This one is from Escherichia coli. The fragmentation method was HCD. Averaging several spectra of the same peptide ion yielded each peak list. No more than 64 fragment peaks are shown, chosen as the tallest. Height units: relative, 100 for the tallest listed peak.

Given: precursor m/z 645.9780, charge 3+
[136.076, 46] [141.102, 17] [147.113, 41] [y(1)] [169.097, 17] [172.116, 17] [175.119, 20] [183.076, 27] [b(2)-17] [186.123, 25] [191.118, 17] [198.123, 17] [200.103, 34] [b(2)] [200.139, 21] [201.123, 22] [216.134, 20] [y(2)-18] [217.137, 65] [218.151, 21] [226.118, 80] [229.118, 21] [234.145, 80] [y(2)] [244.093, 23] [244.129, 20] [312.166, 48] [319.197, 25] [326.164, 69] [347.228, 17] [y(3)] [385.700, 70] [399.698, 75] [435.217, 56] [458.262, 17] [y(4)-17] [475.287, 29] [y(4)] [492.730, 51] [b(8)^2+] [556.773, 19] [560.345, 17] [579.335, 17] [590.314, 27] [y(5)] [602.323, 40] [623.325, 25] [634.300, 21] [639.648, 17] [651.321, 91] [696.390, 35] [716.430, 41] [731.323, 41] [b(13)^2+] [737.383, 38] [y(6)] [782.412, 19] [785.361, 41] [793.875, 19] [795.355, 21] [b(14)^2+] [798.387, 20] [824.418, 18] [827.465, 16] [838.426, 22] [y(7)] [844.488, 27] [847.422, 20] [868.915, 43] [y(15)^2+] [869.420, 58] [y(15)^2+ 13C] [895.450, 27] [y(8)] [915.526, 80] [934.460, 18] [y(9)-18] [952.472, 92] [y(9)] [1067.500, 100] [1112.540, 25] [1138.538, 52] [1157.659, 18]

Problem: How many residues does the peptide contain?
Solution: The peptide has 17 residues.

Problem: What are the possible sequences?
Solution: AQK[Carboxymethyl]EHFANGGTFDQISK
Probability correct: 99%

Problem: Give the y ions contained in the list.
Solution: y1, y2, y3, y4, y5, y6, y7, y8, y9 and y15.

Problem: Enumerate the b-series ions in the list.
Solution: b2, b8, b13 and b14.